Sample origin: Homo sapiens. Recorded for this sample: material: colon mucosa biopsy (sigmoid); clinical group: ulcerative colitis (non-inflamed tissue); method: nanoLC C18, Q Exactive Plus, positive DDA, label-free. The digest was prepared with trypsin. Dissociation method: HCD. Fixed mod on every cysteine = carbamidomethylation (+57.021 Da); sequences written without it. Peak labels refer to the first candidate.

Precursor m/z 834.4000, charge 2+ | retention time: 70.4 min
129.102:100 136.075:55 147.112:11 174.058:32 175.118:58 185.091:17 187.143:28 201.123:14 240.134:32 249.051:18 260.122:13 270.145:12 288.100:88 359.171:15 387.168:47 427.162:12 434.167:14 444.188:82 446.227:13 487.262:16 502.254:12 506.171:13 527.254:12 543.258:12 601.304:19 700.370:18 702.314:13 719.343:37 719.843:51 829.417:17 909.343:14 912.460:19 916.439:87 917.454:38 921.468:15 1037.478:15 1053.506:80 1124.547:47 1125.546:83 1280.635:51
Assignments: 175.118 y1 +R | 487.262 y4 +PNT | 601.304 y5 +N | 700.370 y6 +V | 829.417 y7 +E | 916.439 y8 +S | 1053.506 y9 +H | 527.254 y9++ | 1124.547 y10 +A | 1280.635 y12 +GV
Call: [Carbamyl]-MNVGVAHSEVNPNTR
P(correct): 99%
Close rivals: n/a
PTMs: carbamylation on the N-terminus | Formula: C67H110N24O24S | Precursor error: +0.5 ppm | Backbone bonds with an ion: 9 of 14 | Order not fixed by the main ion series: M1-V3, G4-V5, P12-T14